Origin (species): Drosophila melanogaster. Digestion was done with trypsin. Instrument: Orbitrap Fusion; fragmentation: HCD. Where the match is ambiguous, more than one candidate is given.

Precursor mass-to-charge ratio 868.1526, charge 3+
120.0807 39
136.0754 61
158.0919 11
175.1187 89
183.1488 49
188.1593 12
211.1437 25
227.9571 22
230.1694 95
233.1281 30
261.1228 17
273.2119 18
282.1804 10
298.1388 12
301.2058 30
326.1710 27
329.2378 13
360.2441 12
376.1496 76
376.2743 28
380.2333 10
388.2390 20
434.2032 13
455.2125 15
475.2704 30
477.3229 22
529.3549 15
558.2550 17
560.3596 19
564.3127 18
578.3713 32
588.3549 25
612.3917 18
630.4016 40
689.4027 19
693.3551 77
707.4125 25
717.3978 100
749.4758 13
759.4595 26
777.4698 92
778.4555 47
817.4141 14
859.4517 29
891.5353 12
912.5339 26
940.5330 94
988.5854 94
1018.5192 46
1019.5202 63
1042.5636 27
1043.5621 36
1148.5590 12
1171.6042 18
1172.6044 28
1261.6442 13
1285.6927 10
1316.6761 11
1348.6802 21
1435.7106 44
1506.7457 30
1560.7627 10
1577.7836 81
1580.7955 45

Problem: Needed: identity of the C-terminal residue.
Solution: The residue is lysine (K).

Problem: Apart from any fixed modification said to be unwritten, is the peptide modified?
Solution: Yes, the peptide has a TMT 6/10/11-plex tag on the N-terminus and a TMT 6/10/11-plex tag on K19.

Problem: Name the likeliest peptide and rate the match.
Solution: (+229.16)-VTVTFYPYDVTVPIAETTK(+229.16), probability 0.99

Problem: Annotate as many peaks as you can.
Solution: 120.0807 = immonium F; 136.0754 = immonium Y; 230.1694 = whole tag; 282.1804 = int PIA; 329.2378 = b1; 376.1496 = int PYD; 376.2743 = y1; 477.3229 = y2; 529.3549 = b3; 560.3596 = y3-H2O; 578.3713 = y3; 612.3917 = b4-H2O; 630.4016 = b4; 689.4027 = y4-H2O; 707.4125 = y4; 749.4758 = a5; 759.4595 = b5-H2O; 777.4698 = b5; 778.4555 = y5; 891.5353 = y6; 912.5339 = a6; 940.5330 = b6; 988.5854 = y7

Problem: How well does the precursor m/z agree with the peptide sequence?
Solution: That is an error of +0.5 ppm, since the calculated m/z is 868.1522.

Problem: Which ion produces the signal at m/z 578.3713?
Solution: m/z 578.3713 is y3: the last 3 residues (TTK), charge 1+.